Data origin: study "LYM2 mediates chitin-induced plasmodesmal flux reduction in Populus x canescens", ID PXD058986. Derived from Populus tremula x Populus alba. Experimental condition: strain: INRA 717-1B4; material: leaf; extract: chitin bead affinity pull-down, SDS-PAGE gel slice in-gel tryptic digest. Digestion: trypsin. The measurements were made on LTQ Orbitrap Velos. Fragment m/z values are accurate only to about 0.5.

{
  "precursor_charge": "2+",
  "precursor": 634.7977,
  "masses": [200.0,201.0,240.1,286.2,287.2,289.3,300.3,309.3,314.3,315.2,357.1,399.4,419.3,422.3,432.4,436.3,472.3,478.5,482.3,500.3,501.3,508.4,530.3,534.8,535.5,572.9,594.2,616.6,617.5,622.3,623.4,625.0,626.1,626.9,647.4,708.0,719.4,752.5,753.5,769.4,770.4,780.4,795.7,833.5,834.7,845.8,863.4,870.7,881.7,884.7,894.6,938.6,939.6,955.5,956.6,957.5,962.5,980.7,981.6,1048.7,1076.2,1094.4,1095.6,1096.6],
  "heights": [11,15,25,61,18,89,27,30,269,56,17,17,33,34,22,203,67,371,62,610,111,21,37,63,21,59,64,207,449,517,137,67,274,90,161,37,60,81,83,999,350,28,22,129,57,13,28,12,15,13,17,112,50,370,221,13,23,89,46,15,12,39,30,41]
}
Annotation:
* 289.3 = y(2) +NR
* 436.3 = y(3) +M[+15.9949]
* 622.3 = y(4) +W
* 769.4 = y(5) +F
* 955.5 = y(6) +W
* 478.5 = y(6)^2
* 534.8 = y(7)^2 +L
* 314.3 = b(3) +[+27.9949]-TAL
* 500.3 = b(4) +W
* 647.4 = b(5) +F
* 833.5 = b(6) +W
* 980.7 = b(7) +M[+15.9949]
* 419.3 = y(3)-NH3
* 752.5 = y(5)-NH3
* 482.3 = b(4)-H2O
* 962.5 = b(7)-H2O
* 286.2 = a(3)
* 626.1 = parent-H2O^2
* 501.3 = b(4) isotope
* 623.4 = y(4) isotope
* 770.4 = y(5) isotope
* 834.7 = b(6) isotope
* 956.6 = y(6) isotope
* 981.6 = b(7) isotope
Ranked matches:
- [+27.9949]-TALWFWM[+15.9949]NR (prob. 85%)
Modified residues: formylation on the N-terminus and oxidation on M7
Calculated mass: 1267.5808 Da
Mass error: +0.0 ppm
Intensity explained: 73%
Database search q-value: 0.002
Precursor neutral mass: 1267.581 Da
Residues the ladder does not order: T1-A2, N8-R9